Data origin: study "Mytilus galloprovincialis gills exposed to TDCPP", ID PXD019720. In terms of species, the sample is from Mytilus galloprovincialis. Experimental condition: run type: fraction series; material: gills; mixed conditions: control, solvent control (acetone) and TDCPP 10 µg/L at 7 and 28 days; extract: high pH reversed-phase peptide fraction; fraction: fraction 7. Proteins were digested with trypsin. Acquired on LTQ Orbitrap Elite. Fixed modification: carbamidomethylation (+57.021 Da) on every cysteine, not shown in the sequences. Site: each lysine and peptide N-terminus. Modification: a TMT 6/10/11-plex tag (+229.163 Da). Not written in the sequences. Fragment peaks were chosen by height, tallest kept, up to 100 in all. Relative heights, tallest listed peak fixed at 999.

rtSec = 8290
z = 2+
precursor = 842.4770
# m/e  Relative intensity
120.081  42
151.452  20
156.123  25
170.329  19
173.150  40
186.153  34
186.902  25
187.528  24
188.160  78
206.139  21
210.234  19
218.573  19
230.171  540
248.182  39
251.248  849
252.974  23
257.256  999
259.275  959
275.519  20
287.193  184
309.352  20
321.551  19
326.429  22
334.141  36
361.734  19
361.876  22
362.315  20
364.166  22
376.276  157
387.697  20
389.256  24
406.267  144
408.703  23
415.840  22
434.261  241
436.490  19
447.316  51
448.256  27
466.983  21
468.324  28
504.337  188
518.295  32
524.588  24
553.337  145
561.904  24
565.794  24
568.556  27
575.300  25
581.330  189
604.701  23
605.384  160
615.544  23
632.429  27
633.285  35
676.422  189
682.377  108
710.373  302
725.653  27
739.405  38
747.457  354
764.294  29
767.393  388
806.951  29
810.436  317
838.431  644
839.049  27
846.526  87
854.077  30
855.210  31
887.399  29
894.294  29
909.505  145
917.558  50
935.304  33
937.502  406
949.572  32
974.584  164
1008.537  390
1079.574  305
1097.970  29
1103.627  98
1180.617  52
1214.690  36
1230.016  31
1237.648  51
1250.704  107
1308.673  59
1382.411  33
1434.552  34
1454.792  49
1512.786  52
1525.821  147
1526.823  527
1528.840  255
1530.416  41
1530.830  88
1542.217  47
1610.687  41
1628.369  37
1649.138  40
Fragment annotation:
- 376.276: y1 +K
- 447.316: y2 +A
- 504.337: y3 +G
- 605.384: y4 +T
- 676.422: y5 +A
- 747.457: y6 +A
- 846.526: y7 +V
- 917.558: y8 +A
- 974.584: y9 +G
- 1103.627: y10 +E
- 1250.704: y11 +F
- 287.193: b1 +G
- 434.261: b2 +F
- 581.330: b3 +F
- 710.373: b4 +E
- 767.393: b5 +G
- 838.431: b6 +A
- 937.502: b7 +V
- 1008.537: b8 +A
- 1079.574: b9 +A
- 1180.617: b10 +T
- 1237.648: b11 +G
- 1308.673: b12 +A
- 406.267: a2
- 553.337: a3
- 682.377: a4
- 810.436: a6
- 909.505: a7
- 334.141: internal FEG
- 120.081: F immonium
- 230.171: whole tag
Top hit: GFFEGAVAATGAK (prob. 0.99)
PTMs: only the fixed ones
Molecular formula: C72[13C]8H124N16[15N]2O21
Theoretical neutral mass: 1682.9398 Da
Precursor error: -0.2 ppm
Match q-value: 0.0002
Protein match: Coatomer subunit alpha (MGAL_10B085042, A0A8B6EAM9)
Location: 817-829
Protein's organism: Mytilus galloprovincialis
Residues the ladder does not order: none